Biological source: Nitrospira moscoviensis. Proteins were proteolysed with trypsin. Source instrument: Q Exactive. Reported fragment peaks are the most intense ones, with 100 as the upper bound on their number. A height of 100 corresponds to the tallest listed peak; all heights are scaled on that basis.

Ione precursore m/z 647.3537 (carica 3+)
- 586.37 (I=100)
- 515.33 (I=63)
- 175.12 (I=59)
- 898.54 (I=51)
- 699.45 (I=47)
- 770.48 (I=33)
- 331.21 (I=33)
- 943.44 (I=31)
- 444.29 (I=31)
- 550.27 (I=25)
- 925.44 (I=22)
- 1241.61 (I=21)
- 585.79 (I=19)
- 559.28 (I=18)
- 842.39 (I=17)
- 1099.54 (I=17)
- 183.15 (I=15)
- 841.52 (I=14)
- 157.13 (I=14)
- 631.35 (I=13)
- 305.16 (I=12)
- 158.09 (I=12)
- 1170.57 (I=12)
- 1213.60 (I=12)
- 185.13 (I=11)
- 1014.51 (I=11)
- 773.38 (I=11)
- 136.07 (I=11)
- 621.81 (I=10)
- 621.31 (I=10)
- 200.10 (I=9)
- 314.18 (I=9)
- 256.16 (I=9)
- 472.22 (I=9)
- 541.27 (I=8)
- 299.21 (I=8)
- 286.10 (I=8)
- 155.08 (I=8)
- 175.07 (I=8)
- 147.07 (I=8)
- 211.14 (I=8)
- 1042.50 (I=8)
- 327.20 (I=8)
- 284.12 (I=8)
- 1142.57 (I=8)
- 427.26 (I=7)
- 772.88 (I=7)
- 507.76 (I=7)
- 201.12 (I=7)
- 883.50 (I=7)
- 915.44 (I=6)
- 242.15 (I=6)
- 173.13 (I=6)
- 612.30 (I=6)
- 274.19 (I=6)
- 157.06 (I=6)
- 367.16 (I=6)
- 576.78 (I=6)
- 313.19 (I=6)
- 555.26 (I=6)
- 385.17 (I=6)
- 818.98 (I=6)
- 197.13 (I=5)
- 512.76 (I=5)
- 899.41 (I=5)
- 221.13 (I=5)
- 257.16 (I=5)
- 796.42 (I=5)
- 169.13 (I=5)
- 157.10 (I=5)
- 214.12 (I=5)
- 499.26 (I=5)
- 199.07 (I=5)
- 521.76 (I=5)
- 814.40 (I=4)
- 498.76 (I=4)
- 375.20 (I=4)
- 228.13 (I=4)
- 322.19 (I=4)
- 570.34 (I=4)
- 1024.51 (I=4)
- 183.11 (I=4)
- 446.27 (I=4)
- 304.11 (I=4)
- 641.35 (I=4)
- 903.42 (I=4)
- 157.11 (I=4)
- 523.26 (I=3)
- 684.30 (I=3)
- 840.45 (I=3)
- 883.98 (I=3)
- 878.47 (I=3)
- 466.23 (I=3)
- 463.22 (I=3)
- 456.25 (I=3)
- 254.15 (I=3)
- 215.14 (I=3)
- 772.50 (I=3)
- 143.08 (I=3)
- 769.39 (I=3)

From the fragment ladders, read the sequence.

Precursor (3+) at m/z 647.3537: neutral mass 1939.039 Da.

y ions: C-terminus first, starting mass water plus a proton (19.018):
y1 175.12: +156.10 = R
y2 274.19: +99.07 = V
y3 331.21: +57.02 = G
y4 444.29: +113.08 = L/I
y5 515.33: +71.04 = A
y6 586.37: +71.04 = A
y7 699.45: +113.08 = L/I
y8 770.48: +71.03 = A
y9 841.52: +71.04 = A
y10 898.54: +57.02 = G
Delta mass, final y ion to intact peptide (MH+): 1041.51 = unidentified residues

b series, reading in from the N-terminus, initial value a proton (1.007):
b2 175.07: +174.06 = tentatively S + S
b3 304.11: +129.04 = E
b5 559.28: +255.17 = tentatively R + V, order unknown
b 842.39: +283.11 = unidentified residues
b 943.44: +101.05 = T
b 1042.50: +99.06 = V
b 1099.54: +57.04 = G
b 1170.57: +71.03 = A
b 1241.61: +71.04 = A

So far the sequence reads <gap 174.06>E<gap 255.17><gap 283.11>TVGAALAALGVR, with masses in place of the unread parts. Leu and Ile weigh the same, so both are written L.

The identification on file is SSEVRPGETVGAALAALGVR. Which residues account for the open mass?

Gap 174.06 -> SS (174.064)
Gap 255.17 -> VR (255.170)
Gap 283.11 -> PGE (283.117)
The peptide's calculated mass is 1939.049 Da.

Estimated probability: 99%
Peak identities: 586.37 -> y6, 515.33 -> y5, 175.12 -> y1, 898.54 -> y10, 699.45 -> y7, 770.48 -> y8, 331.21 -> y3, 943.44 -> b9, 444.29 -> y4, 550.27 -> b11++, 925.44 -> b9-H2O, 1241.61 -> b13, 585.79 -> b12++, 559.28 -> b5, 842.39 -> b8, 1099.54 -> b11, 841.52 -> y9, 157.13 -> internal-AL-CO, 158.09 -> y1-NH3, 1170.57 -> b12, 1213.60 -> a13, 185.13 -> internal-AL, 1014.51 -> a10, 621.81 -> b13++ isotope, 621.31 -> b13++, 200.10 -> internal-GAA, 314.18 -> y3-NH3, 256.16 -> internal-AAL, 472.22 -> b9++, 541.27 -> b5-H2O, 286.10 -> b3-H2O, 155.08 -> internal-PG, 175.07 -> b2, 147.07 -> a2, 1042.50 -> b10, 327.20 -> internal-AALA, 284.12 -> internal-PGE, 1142.57 -> a12, 427.26 -> y4-NH3, 201.12 -> internal-TV, 883.50 -> y18++, 242.15 -> internal-ALG, 173.13 -> internal-TV-CO, 612.30 -> b13-H2O++, 274.19 -> y2, 157.06 -> b2-H2O, 576.78 -> b12-H2O++, 313.19 -> internal-GAAL, 385.17 -> b4-H2O, 818.98 -> y17++, 512.76 -> b10-H2O++, 257.16 -> y2-NH3, 796.42 -> b17-H2O++, 157.10 -> internal-VG, 521.76 -> b10++, 814.40 -> a8, 228.13 -> internal-VGA, 1024.51 -> b10-H2O, 183.11 -> internal-TV-H2O, 304.11 -> b3, 641.35 -> precursor-H2O+++, 157.11 -> y1-H2O, 463.22 -> b9-H2O++, 143.08 -> internal-AA